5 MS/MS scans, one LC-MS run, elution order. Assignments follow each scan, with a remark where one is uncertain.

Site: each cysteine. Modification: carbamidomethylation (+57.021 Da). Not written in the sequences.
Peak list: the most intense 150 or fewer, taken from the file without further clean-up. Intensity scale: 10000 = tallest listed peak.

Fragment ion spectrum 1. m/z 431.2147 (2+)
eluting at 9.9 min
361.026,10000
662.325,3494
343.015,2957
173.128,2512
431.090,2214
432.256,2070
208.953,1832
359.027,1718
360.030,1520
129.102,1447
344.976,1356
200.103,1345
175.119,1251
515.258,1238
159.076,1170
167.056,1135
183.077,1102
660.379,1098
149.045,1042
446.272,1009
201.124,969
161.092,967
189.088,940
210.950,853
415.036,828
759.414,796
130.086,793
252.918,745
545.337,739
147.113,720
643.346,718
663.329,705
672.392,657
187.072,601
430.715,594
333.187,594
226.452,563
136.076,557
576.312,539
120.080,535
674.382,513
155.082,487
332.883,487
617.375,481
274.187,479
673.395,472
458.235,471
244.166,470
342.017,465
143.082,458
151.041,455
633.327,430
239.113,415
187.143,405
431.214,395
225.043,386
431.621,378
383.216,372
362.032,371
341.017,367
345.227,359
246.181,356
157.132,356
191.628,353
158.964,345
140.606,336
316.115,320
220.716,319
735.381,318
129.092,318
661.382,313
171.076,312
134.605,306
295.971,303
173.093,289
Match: AQFGPEGR
Est. probability: 70%
Peak labels: 120.08 is F immonium | 175.12 is y1 | 183.08 is b2-NH3 | 200.10 is b2 | 431.21 is parent^2 | 458.24 is y4 | 515.26 is y5 | 662.33 is y6 | 663.33 is y6+i

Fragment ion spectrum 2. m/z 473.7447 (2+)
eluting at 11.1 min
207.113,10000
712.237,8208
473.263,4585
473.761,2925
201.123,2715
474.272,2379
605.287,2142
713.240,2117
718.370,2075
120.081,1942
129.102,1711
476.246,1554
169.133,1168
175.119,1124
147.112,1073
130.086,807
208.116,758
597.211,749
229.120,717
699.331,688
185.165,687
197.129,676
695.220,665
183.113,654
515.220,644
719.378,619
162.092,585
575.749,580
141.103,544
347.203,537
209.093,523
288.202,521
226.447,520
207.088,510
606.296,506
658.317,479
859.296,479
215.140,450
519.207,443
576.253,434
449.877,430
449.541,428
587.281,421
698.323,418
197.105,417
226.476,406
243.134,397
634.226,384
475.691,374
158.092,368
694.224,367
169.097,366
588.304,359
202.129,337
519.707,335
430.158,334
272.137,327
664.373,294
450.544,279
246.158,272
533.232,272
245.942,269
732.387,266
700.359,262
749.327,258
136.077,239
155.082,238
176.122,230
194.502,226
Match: EVLEETAR
Est. probability: 95%
Peak labels: 158.09 is y1-NH3 | 175.12 is y1 | 176.12 is y1+i | 201.12 is a2 | 202.13 is a2+i | 229.12 is b2 | 246.16 is y2 | 347.20 is y3 | 476.25 is y4 | 587.28 is y5-H2O | 605.29 is y5 | 700.36 is y6-H2O | 718.37 is y6 | 719.38 is y6+i

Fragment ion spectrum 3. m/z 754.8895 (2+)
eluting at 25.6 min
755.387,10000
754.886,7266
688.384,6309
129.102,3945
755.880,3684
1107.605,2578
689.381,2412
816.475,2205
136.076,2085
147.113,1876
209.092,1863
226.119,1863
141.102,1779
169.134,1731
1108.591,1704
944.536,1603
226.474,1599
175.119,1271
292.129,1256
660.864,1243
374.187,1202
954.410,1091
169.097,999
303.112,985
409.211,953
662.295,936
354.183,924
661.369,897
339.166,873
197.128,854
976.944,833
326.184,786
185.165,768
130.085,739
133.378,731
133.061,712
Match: GMGGVYQKPLATMR
Est. probability: 99%
Peak labels: 136.08 is Y immonium | 175.12 is y1 | 303.11 is b4 | 660.86 is y12^2 | 661.37 is y12^2+i | 688.38 is y6 | 689.38 is y6+i | 754.89 is parent^2 | 755.39 is parent^2+i | 816.48 is y7 | 944.54 is y8 | 1107.61 is y9

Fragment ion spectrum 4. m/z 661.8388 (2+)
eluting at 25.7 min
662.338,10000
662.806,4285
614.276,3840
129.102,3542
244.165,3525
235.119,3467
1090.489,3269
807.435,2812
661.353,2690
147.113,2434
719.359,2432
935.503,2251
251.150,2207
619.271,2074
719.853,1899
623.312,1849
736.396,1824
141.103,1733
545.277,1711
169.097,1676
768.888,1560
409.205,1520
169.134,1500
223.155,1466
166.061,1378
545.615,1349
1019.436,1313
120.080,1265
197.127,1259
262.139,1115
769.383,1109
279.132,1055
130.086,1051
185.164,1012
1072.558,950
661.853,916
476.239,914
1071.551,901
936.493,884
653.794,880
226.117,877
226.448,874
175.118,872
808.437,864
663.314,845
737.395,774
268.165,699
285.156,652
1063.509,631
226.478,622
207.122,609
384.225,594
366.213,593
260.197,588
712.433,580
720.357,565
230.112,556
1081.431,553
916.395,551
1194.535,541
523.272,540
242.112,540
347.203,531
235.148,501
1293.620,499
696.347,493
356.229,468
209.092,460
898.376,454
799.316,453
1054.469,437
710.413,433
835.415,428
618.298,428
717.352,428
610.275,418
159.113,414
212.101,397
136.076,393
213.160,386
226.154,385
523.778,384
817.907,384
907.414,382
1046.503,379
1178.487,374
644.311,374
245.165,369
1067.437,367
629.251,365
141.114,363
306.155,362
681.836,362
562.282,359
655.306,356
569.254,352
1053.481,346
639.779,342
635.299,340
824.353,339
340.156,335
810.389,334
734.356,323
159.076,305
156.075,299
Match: GTTQQALFETAR
Est. probability: 99%
Peak labels: 120.08 is F immonium | 159.08 is b2 | 175.12 is y1 | 242.11 is b3-H2O | 347.20 is y3 | 476.24 is y4 | 523.27 is y9-H2O^2 | 523.78 is y9-H2O^2+i | 623.31 is y5 | 719.36 is y6-NH3 | 720.36 is y6-NH3+i | 736.40 is y6 | 737.40 is y6+i | 807.44 is y7 | 808.44 is y7+i | 935.50 is y8

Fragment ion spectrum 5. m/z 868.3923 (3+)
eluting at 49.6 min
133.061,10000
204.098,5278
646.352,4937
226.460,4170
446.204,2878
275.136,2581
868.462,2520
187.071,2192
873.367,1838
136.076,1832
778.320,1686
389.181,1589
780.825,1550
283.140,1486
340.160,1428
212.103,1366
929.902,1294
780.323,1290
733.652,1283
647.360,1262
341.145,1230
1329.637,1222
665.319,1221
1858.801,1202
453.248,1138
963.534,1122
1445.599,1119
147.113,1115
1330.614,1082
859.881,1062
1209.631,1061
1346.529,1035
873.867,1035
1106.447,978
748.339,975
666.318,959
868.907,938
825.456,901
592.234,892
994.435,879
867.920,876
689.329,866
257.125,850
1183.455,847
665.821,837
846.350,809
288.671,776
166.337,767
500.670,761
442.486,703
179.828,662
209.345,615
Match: none found

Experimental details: FLAG immunoprecipitation from cell lysates; reduction with TCEP, alkylation with iodoacetamide, trypsin digestion 16 h at 37 °C, C18 cleanup; LC-MS/MS on Orbitrap, Proteome Discoverer results. Sample conditions: organism: Mycobacterium smegmatis; material: cell lysate immunoprecipitate; treatment: anti-FLAG pull-down; time: 12 h growth. Proteins were digested with trypsin. Acquisition: HCD on orbitrap.